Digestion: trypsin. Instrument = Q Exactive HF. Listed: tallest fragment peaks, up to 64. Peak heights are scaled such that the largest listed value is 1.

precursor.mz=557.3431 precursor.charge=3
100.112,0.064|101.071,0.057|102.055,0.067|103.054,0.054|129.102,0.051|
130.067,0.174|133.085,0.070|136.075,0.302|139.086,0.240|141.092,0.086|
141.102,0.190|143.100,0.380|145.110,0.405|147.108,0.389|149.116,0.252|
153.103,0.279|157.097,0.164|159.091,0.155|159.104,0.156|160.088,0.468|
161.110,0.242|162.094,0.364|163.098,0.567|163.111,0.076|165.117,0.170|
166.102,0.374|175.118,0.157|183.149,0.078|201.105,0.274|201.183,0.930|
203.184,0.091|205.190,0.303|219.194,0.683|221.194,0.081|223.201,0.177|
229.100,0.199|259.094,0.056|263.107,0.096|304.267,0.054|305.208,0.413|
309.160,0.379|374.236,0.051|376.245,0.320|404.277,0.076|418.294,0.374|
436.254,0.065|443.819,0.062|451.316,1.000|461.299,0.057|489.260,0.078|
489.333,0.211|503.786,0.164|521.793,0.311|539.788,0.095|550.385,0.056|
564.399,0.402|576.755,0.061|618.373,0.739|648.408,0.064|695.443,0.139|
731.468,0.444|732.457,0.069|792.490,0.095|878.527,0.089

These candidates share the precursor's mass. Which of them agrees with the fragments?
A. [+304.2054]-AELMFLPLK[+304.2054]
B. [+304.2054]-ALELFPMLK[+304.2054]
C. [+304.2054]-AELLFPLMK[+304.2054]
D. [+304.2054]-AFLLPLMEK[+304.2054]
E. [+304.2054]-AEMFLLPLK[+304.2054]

B. The matched b and y ions number 5 for A, 9 for B, 7 for C, 2 for D and 3 for E.

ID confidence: 99%
Peak annotations: y1+ 451.316 | b3+ 618.373 | b4+ 731.468 | intact tag 305.208 | y2+ 564.399 | b1+ 376.245 | b2+ 489.333 | y3+ 695.443 | y4+ 792.490 | b5+ 878.527 | imm(E) 102.055